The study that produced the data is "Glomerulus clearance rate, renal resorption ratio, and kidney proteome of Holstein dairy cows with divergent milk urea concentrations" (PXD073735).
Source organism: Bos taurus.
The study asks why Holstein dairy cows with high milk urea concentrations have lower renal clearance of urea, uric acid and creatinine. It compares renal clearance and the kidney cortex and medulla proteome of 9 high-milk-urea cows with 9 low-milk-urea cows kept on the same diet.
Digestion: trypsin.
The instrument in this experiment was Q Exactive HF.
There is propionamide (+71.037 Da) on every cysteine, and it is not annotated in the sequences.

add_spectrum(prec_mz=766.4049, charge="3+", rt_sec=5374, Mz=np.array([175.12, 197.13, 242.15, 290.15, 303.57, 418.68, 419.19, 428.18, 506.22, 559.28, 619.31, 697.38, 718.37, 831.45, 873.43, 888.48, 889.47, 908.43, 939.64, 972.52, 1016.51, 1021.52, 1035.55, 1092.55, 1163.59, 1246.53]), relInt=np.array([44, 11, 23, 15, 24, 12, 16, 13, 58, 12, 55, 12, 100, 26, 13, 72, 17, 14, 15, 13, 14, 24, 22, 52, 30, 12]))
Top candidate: AGITTDVSYLLAGFGIVLSEDR 99%
Calculated monoisotopic mass: 2296.1951 Da
Matched intensity: 78%
Organism: Bos taurus
Stretches of unproven order: A1-I3, T4-D6, V7-Y9
Annotation: y1 175.12; y2 290.15; y3 419.19; y4 506.22; y5 619.31; y6 718.37; y7 831.45; y8 888.48; y9 1035.55; y10 1092.55; y11 1163.59; b3 242.15; b6 559.28; b9 908.43; b10 1021.52